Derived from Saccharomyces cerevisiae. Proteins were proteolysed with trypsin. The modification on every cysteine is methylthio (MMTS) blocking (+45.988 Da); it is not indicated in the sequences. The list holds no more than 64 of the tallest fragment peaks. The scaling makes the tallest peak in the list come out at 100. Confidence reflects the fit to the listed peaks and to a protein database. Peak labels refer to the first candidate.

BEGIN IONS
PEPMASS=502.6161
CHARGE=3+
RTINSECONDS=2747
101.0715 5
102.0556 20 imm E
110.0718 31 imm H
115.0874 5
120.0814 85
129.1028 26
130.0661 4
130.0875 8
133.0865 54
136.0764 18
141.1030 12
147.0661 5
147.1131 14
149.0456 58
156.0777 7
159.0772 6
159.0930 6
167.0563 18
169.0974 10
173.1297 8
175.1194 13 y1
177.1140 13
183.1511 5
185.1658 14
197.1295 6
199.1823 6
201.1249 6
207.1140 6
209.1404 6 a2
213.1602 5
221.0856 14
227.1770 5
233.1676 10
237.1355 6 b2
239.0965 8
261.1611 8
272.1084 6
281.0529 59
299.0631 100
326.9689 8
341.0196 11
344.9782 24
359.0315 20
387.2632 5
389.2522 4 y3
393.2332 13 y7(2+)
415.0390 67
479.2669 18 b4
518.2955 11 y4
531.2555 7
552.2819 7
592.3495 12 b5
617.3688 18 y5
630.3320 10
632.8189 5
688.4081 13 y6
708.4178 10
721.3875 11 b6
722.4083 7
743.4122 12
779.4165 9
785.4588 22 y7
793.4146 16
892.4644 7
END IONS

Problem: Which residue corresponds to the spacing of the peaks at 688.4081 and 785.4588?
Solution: The gap equals 97.0507 and corresponds to proline (P), which has a residue mass of 97.0528.

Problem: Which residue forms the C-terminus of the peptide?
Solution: Arginine, symbol R.

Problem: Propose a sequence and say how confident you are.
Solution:
1) HVLELEPAVETLR, probability 0.99

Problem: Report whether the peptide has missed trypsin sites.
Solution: There are none.

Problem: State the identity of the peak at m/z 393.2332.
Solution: Peak at m/z 393.2332, assigned y7(2+): the last 7 residues (PAVETLR), charge 2+.

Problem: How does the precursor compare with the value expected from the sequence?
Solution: The m/z calculates to 502.6156, so the error is +1.0 ppm.

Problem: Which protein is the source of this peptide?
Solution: Small ribosomal subunit protein mS45 (MRPS35, P53292), residues 260 to 272.